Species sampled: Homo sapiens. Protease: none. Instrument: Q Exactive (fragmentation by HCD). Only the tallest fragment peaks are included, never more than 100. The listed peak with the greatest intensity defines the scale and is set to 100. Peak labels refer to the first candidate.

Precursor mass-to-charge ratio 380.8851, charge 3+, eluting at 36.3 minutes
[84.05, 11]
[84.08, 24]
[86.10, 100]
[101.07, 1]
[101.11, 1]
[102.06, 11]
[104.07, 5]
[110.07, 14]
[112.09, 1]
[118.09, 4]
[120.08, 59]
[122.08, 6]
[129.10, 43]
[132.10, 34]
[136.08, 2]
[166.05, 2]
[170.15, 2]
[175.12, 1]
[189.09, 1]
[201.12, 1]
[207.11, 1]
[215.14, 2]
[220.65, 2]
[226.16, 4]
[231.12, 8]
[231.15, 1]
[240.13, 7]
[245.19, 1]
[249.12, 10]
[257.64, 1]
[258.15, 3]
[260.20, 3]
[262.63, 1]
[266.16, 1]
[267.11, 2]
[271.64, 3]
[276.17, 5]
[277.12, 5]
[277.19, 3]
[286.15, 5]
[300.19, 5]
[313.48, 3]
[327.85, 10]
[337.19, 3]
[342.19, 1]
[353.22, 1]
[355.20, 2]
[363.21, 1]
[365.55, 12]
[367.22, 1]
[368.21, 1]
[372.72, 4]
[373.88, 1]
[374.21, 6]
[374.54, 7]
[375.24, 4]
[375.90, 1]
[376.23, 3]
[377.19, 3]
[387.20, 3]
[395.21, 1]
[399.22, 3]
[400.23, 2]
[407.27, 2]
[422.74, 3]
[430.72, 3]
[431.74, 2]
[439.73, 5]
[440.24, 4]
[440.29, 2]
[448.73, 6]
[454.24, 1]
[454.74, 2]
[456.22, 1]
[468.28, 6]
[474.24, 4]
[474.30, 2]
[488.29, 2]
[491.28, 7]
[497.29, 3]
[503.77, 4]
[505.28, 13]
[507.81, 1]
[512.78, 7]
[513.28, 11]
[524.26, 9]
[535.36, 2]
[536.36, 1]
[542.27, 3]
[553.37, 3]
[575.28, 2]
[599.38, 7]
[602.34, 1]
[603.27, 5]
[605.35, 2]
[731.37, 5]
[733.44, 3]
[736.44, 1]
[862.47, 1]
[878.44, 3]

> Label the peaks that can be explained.
  84.05 immonium E-H2O
  84.08 immonium K-NH3
  86.10 immonium L/I
  101.11 immonium K
  102.06 immonium E
  110.07 immonium H
  120.08 immonium F
  132.10 y1
  226.16 internal PK
  240.13 internal EK-H2O
  245.19 y2
  249.12 a2
  258.15 internal EK
  262.63 b4-H2O++
  266.16 internal KH
  271.64 b4++
  277.12 b2
  300.19 y5++
  377.19 internal EKH-H2O
  387.20 b3-H2O
  395.21 internal EKH
  439.73 b7-H2O++
  448.73 b7++
  468.28 internal PKEL
  488.29 y8-H2O++
  497.29 y8++
  505.28 b8++
  524.26 b4-H2O
  542.27 b4
  599.38 y5
  736.44 y6

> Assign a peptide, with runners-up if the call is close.
FEKHPKELI
Estimated confidence: 0.99
Apparently also in the isolation window: RETSEKFKL, 3+, precursor 379.88. Ions: y2 260.20, b2 286.15, y3 407.27, y4 535.36, b5 603.27, b6 731.37, b7 878.44